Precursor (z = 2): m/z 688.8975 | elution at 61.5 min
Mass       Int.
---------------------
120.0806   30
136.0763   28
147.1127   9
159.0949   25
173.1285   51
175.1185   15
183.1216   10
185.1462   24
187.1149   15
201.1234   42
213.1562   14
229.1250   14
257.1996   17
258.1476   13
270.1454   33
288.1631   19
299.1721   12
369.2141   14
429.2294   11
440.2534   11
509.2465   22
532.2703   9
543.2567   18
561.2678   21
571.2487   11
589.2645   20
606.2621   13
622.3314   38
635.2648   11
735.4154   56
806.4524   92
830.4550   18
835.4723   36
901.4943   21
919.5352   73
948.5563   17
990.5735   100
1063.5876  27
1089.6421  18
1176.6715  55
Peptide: SLSVALALINYGR (99%)
Mass error: -1.4 ppm; Bonds covered: 9 of 12; Measured neutral mass: 1375.780 Da; Residues whose order the peaks leave open: S1-L2, N10-G12
Peaks accounted for: 990.57 y9, 806.45 y7, 919.54 y8, 735.42 y6, 1176.67 y11, 173.13 a2, 201.12 b2, 622.33 y5, 270.15 b3-H2O, 136.08 imm. Y, 509.25 y4, 1089.64 y10, 175.12 y1, 369.21 b4-H2O, 440.25 b5-H2O

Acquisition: Digestion: trypsin.